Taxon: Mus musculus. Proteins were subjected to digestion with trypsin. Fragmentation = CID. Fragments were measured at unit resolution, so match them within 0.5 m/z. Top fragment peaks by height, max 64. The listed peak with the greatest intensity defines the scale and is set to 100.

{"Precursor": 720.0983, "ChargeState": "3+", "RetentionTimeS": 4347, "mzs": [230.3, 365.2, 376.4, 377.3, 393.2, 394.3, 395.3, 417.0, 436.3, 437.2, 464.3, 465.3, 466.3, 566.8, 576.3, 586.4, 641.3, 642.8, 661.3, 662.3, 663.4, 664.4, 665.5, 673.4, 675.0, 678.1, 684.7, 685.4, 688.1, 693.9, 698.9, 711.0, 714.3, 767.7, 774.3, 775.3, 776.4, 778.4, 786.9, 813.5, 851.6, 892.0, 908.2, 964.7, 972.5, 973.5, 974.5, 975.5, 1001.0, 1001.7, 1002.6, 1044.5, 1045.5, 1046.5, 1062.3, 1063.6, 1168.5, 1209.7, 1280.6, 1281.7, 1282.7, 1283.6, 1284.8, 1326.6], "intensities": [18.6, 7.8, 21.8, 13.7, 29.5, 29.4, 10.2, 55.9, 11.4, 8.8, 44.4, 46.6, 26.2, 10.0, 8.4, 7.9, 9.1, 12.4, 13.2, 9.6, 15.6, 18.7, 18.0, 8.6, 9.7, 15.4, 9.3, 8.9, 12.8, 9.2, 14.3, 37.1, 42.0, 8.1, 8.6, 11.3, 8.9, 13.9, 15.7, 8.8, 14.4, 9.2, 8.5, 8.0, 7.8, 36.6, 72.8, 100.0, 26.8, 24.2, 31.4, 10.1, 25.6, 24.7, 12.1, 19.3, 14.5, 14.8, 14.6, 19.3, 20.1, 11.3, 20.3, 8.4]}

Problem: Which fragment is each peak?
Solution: 417.0 -> y3^2+, 464.3 -> b7^2+, 1001.7 -> y5-NH3, 376.4 -> y1, 786.9 -> y12^2+, 851.6 -> y13^2+, 566.8 -> y7^2+, 892.0 -> b14^2+, 813.5 -> b6, 673.4 -> y9^2+, 908.2 -> y14^2+, 1326.6 -> b12, 586.4 -> b3

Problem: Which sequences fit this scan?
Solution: (tmt)-NLEGAVNVGGADVK(tmt)K(tmt)
Confidence: 0.99

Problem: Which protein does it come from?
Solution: Receptor-type tyrosine-protein phosphatase-like N (Ptprn, Q60673), residues 373 to 387.